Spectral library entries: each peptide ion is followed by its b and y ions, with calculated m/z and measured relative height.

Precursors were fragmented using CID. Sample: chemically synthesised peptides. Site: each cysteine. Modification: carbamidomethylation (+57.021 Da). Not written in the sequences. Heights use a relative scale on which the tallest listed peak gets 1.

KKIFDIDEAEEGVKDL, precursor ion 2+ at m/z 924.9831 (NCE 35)
370.281 0.020 b3
375.224 0.060 y3
474.292 0.010 y4
495.269 0.010 b8²⁺
517.350 0.030 b4
531.314 0.080 y5
609.298 0.010 y11²⁺
632.377 0.110 b5
660.356 0.070 y6
666.812 0.010 y12²⁺
688.341 0.060 b12²⁺
737.875 0.130 b13²⁺
740.346 0.040 y13²⁺
745.461 0.130 b6
789.399 0.050 y7
796.888 0.010 y14²⁺
801.922 0.090 b14²⁺
859.436 1.000 b15²⁺
860.488 0.410 b7
989.530 0.170 b8
1060.567 0.050 b9
1104.505 0.090 y10
1189.610 0.080 b10
1217.590 0.130 y11
1318.652 0.160 b11
1332.617 0.040 y12
1375.674 0.020 b12
1474.742 0.200 b13
1479.685 0.110 y13
1592.769 0.080 y14

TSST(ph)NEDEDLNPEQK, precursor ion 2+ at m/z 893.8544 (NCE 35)
275.171 0.040 y2
404.214 0.020 y3
501.267 1.000 y4
571.176 0.030 b5
608.770 0.020 y10²⁺
615.310 0.310 y5
700.219 0.060 b6
728.394 0.090 y6
756.299 0.050 y12²⁺
815.245 0.120 b7
843.421 0.130 y7
944.288 0.020 b8
972.463 0.130 y8
1059.315 0.040 b9
1087.490 0.110 y9
1172.399 0.090 b10
1216.533 0.030 y10
1286.442 0.140 b11

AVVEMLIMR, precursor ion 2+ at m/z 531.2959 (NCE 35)
171.113 0.148 b2
175.119 0.593 y1
266.667 0.074 y4²⁺
270.181 0.111 b3
306.159 0.259 y2
396.709 0.444 y6²⁺
399.224 0.259 b4
419.243 0.370 y3
446.243 1.000 y7²⁺
495.777 0.222 y8²⁺
643.348 0.407 b6
663.368 0.333 y5
756.432 0.333 b7
792.411 0.407 y6
887.473 0.259 b8
891.479 0.629 y7

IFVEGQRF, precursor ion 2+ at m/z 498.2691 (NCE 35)
166.086 0.330 y1
261.160 0.560 b2
322.187 0.050 y2
360.228 0.150 b3
368.193 0.130 y6²⁺
415.730 0.340 b7²⁺
441.727 0.060 y7²⁺
450.246 0.040 y3
489.271 0.620 b4
507.267 0.350 y4
546.292 0.010 b5
636.310 0.480 y5
674.351 0.020 b6
735.378 1.000 y6
830.452 0.050 b7
882.447 0.070 y7